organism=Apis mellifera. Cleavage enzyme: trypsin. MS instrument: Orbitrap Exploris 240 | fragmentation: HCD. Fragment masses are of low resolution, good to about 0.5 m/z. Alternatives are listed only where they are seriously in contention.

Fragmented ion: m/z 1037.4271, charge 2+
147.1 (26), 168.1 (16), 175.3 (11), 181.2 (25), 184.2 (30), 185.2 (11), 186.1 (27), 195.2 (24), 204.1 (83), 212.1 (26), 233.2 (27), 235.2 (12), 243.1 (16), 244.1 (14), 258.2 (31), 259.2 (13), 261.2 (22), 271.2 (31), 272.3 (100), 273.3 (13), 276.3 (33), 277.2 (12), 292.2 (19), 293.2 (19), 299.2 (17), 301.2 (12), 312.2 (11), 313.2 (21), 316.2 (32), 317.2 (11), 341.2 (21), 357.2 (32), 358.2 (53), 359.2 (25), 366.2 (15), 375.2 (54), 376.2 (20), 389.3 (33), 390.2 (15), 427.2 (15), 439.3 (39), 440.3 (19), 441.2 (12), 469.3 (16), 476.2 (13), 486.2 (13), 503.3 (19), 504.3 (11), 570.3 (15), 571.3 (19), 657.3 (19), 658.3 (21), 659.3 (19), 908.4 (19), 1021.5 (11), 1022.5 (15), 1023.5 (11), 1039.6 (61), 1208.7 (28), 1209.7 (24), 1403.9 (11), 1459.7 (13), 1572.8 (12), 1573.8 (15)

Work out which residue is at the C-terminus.
K, lysine.

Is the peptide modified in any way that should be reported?
No, none to report.

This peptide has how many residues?
It contains 17 residues.

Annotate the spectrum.
y1 (147.1), a2 (184.2), b2-NH3 (195.2), b2 (212.1), y2-H2O (258.2), y2 (276.3), b3-H2O (357.2), b3-NH3 (358.2), b3 (375.2), y3 (439.3), b4-NH3 (486.2), b4 (503.3), y4 (570.3), y5 (657.3), y8 (1021.5)

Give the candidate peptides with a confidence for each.
NPYQNSYGENSYSMYEK, 99%